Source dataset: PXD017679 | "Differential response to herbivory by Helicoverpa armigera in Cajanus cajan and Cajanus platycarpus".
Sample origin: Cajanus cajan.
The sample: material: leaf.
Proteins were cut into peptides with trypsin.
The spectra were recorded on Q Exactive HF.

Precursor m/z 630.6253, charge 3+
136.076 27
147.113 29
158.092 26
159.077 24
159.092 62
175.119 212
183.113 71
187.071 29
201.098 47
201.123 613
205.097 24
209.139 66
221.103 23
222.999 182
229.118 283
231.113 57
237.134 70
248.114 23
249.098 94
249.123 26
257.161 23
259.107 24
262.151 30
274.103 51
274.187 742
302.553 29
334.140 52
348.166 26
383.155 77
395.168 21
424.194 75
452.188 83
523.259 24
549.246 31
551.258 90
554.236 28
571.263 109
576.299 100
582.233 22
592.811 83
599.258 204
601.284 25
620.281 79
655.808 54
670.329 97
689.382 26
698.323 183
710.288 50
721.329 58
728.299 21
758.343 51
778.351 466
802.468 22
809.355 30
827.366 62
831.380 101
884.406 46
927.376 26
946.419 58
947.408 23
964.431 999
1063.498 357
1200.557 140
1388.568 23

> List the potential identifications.
VEFGEQHVWGTAC(+57.02)DVR (99%)

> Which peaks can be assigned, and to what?
158.092 -> y1-NH3, 159.077 -> int GT, 159.092 -> imm. W, 175.119 -> y1, 187.071 -> int GE, 201.123 -> a2, 205.097 -> int FG, 209.139 -> int HV-CO, 229.118 -> b2, 237.134 -> int HV, 257.161 -> y2-NH3, 274.187 -> y2, 334.140 -> int EFG, 395.168 -> int EQH, 452.188 -> int GEQH, 549.246 -> y4, 620.281 -> y5, 655.808 -> y11-H2O++, 721.329 -> y6, 778.351 -> y7, 809.355 -> b7-H2O, 827.366 -> b7, 831.380 -> y14++, 946.419 -> y8-H2O, 947.408 -> y8-NH3, 964.431 -> y8, 1063.498 -> y9, 1200.557 -> y10

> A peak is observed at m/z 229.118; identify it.
The signal at m/z 229.118 is annotated b2: the first 2 residues (VE), charge 1+.

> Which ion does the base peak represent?
That's y8 at m/z 964.431, in other words the last 8 residues (WGTACDVR), charge 1+.

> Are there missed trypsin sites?
None were missed.